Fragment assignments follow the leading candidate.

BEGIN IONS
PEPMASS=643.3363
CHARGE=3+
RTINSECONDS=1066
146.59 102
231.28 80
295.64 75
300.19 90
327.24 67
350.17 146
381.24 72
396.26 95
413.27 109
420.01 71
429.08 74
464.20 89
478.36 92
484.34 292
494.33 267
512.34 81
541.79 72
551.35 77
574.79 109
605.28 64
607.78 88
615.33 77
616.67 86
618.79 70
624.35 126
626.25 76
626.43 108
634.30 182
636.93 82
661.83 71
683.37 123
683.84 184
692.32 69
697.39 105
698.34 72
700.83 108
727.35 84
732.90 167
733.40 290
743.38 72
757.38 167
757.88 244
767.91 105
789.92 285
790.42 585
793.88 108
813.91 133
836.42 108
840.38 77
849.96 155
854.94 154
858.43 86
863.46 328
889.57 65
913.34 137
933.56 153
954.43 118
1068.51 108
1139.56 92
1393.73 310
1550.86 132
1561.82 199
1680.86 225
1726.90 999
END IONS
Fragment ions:
* 350.17 = y3 +FPS
* 464.20 = y4 +N
* 858.43 = y17 2+
* 413.27 = b4
* 512.34 = b5 +V
* 933.56 = b9
* 1393.73 = b14
* 697.39 = b14 2+
* 732.90 = b15 2+ +A
* 789.92 = b16 2+ +N
* 863.46 = b17 2+ +F
* 494.33 = b5-H2O
* 615.33 = b13-NH3 2+
* 1561.82 = b16-NH3
* 854.94 = b17-NH3 2+
* 484.34 = a5
* 300.19 = LSV internal
* 733.40 = b15 2+ M+1
Best match: VLLSVLGNHQGAGFANFPS (probable)
Mods: none | Theoretical neutral mass: 1926.9952 Da | Mass error: -4.2 ppm | Matched intensity: 34% | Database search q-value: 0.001 | Measured neutral mass: 1926.987 Da | Termini: one end was not made by the enzyme | Residues the ladder does not order: V1-L2, L3-S4, L6-H9, Q10-F14, P18-S19

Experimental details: Peptides were produced with trypsin as the protease. Measured on timsTOF Pro (CID).